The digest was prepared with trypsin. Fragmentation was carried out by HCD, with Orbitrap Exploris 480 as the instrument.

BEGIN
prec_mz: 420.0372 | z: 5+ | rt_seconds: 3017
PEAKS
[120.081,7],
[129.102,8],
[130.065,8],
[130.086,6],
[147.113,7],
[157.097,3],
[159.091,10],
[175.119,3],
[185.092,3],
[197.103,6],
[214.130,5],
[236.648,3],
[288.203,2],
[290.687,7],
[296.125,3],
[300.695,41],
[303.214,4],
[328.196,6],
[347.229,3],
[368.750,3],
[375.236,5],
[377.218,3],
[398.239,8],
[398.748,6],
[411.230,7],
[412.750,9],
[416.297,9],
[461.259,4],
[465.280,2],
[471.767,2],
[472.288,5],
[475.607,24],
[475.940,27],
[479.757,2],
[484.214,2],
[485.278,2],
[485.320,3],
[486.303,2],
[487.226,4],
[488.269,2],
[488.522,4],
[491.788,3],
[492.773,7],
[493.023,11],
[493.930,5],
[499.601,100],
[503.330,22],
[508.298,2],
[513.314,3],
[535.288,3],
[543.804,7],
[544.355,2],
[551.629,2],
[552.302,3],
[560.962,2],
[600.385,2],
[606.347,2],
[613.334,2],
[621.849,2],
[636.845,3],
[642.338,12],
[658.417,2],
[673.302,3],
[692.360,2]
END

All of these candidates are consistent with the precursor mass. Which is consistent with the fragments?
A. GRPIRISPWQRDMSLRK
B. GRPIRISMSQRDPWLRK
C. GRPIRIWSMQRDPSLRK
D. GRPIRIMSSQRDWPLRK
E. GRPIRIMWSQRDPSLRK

Best fit: E

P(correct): 0.99
Peak annotations: 499.60 b12+++; 300.70 y5++; 503.33 y4+; 159.09 imm. W; 412.75 b7++; 416.30 y3+; 129.10 y1-H2O+; 543.80 y9++; 147.11 y1+; 290.69 b5++; 197.10 b2-NH3+; 130.09 y1-NH3+; 214.13 b2+; 487.23 int. SQRD; 461.26 b11+++; 303.21 y2+; 185.09 int. PS; 157.10 int. PS-CO; 485.32 y4-H2O+; 347.23 b6++; 535.29 y9-NH3++; 636.85 y10++; 600.39 y5+; 486.30 y4-NH3+; 560.96 b14+++; 613.33 b10++